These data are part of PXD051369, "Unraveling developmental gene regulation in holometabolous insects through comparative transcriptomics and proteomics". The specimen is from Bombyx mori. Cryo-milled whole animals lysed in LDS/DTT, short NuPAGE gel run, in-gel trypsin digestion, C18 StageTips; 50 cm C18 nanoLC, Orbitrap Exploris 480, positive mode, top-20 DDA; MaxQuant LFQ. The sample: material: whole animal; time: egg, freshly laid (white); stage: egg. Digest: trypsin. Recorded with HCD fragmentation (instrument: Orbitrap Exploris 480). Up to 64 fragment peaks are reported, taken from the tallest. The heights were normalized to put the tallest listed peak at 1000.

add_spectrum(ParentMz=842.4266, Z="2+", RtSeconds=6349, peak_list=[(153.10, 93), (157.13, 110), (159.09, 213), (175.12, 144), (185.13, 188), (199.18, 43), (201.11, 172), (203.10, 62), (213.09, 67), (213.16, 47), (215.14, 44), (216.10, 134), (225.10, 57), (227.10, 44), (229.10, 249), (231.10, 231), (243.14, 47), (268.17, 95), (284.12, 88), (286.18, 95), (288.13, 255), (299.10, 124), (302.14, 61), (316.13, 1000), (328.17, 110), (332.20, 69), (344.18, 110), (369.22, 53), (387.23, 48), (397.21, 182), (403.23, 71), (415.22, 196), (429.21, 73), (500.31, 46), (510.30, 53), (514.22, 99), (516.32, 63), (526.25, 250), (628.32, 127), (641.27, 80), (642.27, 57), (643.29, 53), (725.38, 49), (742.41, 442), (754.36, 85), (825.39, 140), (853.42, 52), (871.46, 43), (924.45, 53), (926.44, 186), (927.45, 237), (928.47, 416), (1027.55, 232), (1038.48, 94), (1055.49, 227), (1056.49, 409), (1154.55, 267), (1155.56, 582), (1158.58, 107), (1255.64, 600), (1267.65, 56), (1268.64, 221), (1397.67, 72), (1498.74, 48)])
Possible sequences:
* WEIPMVGEPELANAK	near certain, 99%
Mass error: +2.9 ppm
Share of listed intensity explained: 39%
Residues the ladder does not order: W1-E2, P9-E10, N13-K15
Marked peaks: {"159.09": "immonium W", "284.12": "int GEP", "288.13": "a2", "316.13": "b2", "328.17": "int PMV", "332.20": "y3", "403.23": "y4", "429.21": "b3", "516.32": "y5", "628.32": "y12(2+)", "725.38": "y7-17", "742.41": "y7", "871.46": "y8", "928.47": "y9", "1027.55": "y10", "1158.58": "y11", "1255.64": "y12"}
Probable co-eluting peptide: LATEIVETAIDMGYR/2 at m/z 841.43, with y1 175.12, b2 185.13, b3 286.18, b4 415.22, y4 526.25, y5 641.27, y6 754.36, y8 926.44, y9 1055.49, y10 1154.55, y11 1267.65